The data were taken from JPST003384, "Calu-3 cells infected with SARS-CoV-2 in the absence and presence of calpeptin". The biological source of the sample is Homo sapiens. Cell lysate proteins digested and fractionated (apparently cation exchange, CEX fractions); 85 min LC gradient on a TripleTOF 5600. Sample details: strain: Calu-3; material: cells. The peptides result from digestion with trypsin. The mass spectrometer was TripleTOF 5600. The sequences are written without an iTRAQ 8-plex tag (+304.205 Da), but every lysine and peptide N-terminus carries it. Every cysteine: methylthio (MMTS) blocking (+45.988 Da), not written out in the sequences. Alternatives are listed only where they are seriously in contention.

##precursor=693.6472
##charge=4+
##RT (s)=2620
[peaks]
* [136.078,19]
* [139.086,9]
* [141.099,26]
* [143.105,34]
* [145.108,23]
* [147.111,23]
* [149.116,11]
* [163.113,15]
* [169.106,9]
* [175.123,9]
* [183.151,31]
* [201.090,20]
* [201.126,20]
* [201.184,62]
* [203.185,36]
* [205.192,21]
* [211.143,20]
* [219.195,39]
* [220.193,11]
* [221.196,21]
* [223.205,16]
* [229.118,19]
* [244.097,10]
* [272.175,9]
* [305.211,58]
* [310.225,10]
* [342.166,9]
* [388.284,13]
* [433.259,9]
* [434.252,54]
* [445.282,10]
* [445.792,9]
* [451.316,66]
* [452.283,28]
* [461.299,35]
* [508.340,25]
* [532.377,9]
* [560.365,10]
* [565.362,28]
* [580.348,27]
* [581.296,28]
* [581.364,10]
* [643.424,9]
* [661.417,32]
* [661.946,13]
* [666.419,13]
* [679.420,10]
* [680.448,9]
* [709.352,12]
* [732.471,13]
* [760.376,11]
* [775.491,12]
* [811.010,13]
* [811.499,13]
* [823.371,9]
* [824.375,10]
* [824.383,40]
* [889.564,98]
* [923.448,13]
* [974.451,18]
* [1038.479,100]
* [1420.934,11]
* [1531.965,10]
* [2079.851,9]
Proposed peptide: EM(+15.99)QDVDLAEVKPLVEK [confident, 98%]
PTMs: oxidation on M2
Monoisotopic mass: 2770.5555 Da
Error: +1.5 ppm
Explained intensity: 38%
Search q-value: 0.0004
Precursor neutral mass: 2770.560 Da
Order taken from the database: V10-K11, P12-L13, V14-E15
Peak annotations: 451.316 -> y1 | 679.420 -> y3 | 889.564 -> y5 | 445.282 -> y5(2+) | 1420.934 -> y7 | 775.491 -> y8(2+) | 811.010 -> y9(2+) | 434.252 -> b1 | 581.296 -> b2 | 709.352 -> b3 | 824.375 -> b4 | 923.448 -> b5 | 1038.479 -> b6 | 661.417 -> y3-H2O | 1531.965 -> y8-H2O | 760.376 -> b4-CH4SO | 305.211 -> cleaved tag